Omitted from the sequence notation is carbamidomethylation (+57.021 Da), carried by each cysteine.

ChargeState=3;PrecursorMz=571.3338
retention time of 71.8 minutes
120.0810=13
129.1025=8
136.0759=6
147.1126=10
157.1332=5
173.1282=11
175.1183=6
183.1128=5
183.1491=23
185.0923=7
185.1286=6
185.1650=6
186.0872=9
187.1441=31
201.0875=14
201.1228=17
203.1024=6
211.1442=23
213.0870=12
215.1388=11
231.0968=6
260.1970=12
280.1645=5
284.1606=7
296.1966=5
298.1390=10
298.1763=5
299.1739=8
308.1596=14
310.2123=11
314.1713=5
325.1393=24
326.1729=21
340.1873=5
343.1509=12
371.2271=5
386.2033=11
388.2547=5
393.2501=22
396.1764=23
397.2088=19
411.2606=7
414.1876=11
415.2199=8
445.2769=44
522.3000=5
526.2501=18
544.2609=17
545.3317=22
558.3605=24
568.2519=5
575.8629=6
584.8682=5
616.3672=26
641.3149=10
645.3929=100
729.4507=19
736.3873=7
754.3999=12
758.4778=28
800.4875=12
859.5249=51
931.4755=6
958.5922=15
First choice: ETIAEPLVTISLGQIK [99%]
PTMs: none; Molecular formula: C77H134N18O25; Monoisotopic mass: 1710.9768 Da; Mass error: +1.6 ppm; Share of listed intensity explained: 72%; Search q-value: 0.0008; From protein: Carboxylic ester hydrolase (PSYICH_LOCUS3171, A0A9P0CPX3); Order not shown by the fragments: E1-T2, I3-A4
Matched peaks: 129.1025 [y1-H2O+] | 147.1126 [y1+] | 157.1332 [internal IA-CO] | 173.1282 [internal VT-CO] | 183.1128 [internal VT-H2O] | 183.1491 [internal PL-CO] | 185.1286 [internal IA] | 186.0872 [internal GQ] | 187.1441 [internal TI-CO] | 201.0875 [internal AE] | 201.1228 [internal VT] | 203.1024 [a2+] | 211.1442 [internal PL] | 213.0870 [b2-H2O+] | 215.1388 [internal TI] | 231.0968 [b2+] | 260.1970 [y2+] | 298.1390 [internal AEP] | 299.1739 [internal LGQ] | 310.2123 [internal PLV] | 314.1713 [internal IAE] | 326.1729 [b3-H2O+] | 340.1873 [internal EPL] | 371.2271 [y3-NH3+] | 386.2033 [internal SLGQ] | 388.2547 [y3+] | 397.2088 [b4-H2O+] | 411.2606 [internal PLVT] | 415.2199 [b4+] | 445.2769 [y4+] | 526.2501 [b5-H2O+] | 544.2609 [b5+] | 558.3605 [y5+] | 575.8629 [y11-H2O++] | 584.8682 [y11++] | 641.3149 [b6+] | 645.3929 [y6+] | 736.3873 [b7-H2O+] | 754.3999 [b7+] | 758.4778 [y7+] | 859.5249 [y8+] | 958.5922 [y9+]

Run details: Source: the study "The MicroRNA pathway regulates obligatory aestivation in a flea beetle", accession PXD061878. organism=Psylliodes chrysocephalus. Recorded for this sample: material: whole body, adult females (pool of 4). The protease used was trypsin. Acquired on Q Exactive with HCD.